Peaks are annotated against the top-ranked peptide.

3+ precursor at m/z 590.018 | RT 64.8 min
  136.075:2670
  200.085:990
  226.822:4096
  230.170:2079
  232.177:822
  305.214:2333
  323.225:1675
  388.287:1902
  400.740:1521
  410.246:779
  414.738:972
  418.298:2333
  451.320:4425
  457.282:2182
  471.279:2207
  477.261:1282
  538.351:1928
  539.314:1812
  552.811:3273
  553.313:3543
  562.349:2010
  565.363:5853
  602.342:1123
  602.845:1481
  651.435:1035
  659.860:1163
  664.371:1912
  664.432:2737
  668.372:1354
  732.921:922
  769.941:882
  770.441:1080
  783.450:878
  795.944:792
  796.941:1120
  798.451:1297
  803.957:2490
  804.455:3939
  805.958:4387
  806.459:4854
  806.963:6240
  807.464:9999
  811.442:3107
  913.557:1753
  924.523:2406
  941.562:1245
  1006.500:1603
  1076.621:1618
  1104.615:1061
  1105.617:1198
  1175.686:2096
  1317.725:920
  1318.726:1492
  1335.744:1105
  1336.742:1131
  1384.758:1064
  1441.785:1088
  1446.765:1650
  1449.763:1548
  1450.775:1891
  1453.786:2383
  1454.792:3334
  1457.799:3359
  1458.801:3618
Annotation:
m/z 136.075: immonium Y
m/z 305.214: tag ion
m/z 414.738: b4^2
m/z 451.320: y1
m/z 471.279: b5^2
m/z 552.811: b6^2
m/z 553.313: b6^2 isotope
m/z 565.363: y2
m/z 602.342: b7^2
m/z 602.845: b7^2 isotope
m/z 664.371: b3-NH3
m/z 664.432: y3
m/z 811.442: b4-NH3
m/z 924.523: b5-NH3
m/z 1076.621: a6
m/z 1104.615: b6
m/z 1105.617: b6 isotope
m/z 1317.725: b8
Candidates: {"(+304.21)-RYGFIYVNK(+304.21)": 0.99}
Matched intensity: 30%; Bonds covered: 5 of 8; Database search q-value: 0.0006; Neutral mass: 1767.032 Da; Order taken from the database: R1-F4

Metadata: Enzymatic digestion was performed using trypsin. The instrument was Orbitrap Fusion Lumos.